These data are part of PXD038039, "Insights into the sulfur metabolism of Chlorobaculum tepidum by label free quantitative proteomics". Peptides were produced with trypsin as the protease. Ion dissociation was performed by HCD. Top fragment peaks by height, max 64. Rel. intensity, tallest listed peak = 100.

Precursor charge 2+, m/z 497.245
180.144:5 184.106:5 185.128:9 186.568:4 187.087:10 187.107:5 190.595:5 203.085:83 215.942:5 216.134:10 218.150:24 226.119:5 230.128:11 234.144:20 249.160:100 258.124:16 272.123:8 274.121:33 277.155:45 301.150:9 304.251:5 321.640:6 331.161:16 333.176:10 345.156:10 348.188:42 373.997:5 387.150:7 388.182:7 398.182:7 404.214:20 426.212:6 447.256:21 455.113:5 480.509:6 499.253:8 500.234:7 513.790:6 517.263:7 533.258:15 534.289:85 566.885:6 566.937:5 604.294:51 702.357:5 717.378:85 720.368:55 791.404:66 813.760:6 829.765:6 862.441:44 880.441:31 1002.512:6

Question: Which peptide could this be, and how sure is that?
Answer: MAAWSVNSK (prob. 99%)

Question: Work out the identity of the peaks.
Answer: 534.289 = y5, 203.085 = b2, 791.404 = y7, 720.368 = y6, 862.441 = y8, 348.188 = y3, 274.121 = b3, 447.256 = y4, 234.144 = y2, 331.161 = y3-NH3, 258.124 = int AW, 230.128 = int AW-CO, 345.156 = int AWS, 216.134 = y2-H2O, 301.150 = int SVN, 388.182 = int SVNS, 517.263 = y5-NH3, 702.357 = y6-H2O, 187.107 = int SV
Probably co-isolated: IYLAEADAK/2 at m/z 497.27, with 218.150 = y2, 277.155 = b2, 333.176 = y3, 404.214 = y4, 533.258 = y5, 604.294 = y6, 717.378 = y7, 880.441 = y8